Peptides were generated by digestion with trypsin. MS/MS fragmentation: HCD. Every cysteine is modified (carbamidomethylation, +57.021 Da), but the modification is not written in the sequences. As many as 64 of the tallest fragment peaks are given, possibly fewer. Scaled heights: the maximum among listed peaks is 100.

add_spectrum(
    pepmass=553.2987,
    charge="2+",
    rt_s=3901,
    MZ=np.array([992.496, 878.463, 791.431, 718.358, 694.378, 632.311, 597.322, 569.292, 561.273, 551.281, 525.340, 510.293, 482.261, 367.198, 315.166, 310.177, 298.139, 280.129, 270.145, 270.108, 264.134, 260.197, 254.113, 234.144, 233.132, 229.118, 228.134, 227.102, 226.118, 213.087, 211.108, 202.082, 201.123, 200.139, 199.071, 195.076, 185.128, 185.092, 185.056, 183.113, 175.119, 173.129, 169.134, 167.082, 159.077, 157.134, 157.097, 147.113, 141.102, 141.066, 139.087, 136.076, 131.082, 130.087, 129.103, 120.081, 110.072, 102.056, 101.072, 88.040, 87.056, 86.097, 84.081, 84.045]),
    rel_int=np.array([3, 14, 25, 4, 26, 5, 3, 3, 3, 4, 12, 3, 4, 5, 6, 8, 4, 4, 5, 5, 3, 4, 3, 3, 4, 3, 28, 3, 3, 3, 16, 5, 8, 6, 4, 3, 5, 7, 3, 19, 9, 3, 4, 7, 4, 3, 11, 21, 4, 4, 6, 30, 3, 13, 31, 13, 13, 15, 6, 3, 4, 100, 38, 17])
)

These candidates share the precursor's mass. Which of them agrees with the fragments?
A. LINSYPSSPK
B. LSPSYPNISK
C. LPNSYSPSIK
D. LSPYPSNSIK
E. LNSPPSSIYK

E = LNSPPSSIYK. Number of matched b and y ions: 2 for A, 4 for B, 4 for C, 4 for D and 10 for E.

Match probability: 99%
Ions assigned: immonium K-NH3 = 84.081; immonium L/I = 86.097; immonium N = 87.056; y1-H2O = 129.103; y1-NH3 = 130.087; immonium Y = 136.076; y1 = 147.113; internal-SP-CO = 157.097; internal-SP-H2O = 167.082; internal-SI-CO = 173.129; internal-SI-H2O = 183.113; internal-SP = 185.092; a2 = 200.139; internal-SI = 201.123; internal-NS = 202.082; b2-NH3 = 211.108; b2 = 228.134; b3-NH3 = 298.139; y2 = 310.177; b3 = 315.166; internal-PPSSI = 482.261; y4 = 510.293; y5 = 597.322; y6 = 694.378; y7 = 791.431; y8 = 878.463; y9 = 992.496